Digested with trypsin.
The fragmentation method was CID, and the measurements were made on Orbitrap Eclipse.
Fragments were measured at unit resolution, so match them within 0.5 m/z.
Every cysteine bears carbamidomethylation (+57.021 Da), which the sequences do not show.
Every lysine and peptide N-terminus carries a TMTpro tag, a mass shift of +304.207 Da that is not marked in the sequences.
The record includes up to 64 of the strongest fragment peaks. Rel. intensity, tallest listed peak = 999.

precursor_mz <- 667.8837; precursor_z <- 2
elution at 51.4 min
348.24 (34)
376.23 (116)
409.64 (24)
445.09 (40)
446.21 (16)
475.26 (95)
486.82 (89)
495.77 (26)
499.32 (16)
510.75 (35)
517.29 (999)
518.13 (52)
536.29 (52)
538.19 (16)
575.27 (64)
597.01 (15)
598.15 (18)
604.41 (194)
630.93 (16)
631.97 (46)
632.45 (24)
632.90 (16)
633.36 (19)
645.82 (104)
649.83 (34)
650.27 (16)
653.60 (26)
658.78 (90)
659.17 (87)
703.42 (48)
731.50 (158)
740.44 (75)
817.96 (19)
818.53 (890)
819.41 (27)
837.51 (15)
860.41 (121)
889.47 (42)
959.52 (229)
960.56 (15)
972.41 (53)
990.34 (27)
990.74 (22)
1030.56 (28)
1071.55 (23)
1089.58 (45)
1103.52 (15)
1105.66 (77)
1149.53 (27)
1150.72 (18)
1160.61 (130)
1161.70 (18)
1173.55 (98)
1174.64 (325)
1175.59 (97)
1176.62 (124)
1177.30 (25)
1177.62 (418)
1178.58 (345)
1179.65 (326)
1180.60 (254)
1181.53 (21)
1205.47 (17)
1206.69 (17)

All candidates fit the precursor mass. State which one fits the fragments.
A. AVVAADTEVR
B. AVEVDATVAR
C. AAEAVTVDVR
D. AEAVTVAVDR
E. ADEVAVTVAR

B
Matched ions (b and y): 6 for A, 15 for B, 4 for C, 3 for D and 7 for E.

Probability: 99%
Matched peaks: y5 at 517.29 | b5 at 818.53 | y9 at 959.52 | b3 at 604.41 | y7 at 731.50 | b9 at 1160.61 | y8 at 860.41 | b1 at 376.23 | b2 at 475.26 | parent-H2O++ at 658.78 | y5 iso1 at 518.13 | b4 at 703.42 | b8 at 1089.58 | b6 at 889.47 | a1 at 348.24 | b5 iso1 at 819.41 | y6 at 632.45 | b8-H2O at 1071.55 | b9 iso1 at 1161.70 | y5-H2O at 499.32 | y9 iso1 at 960.56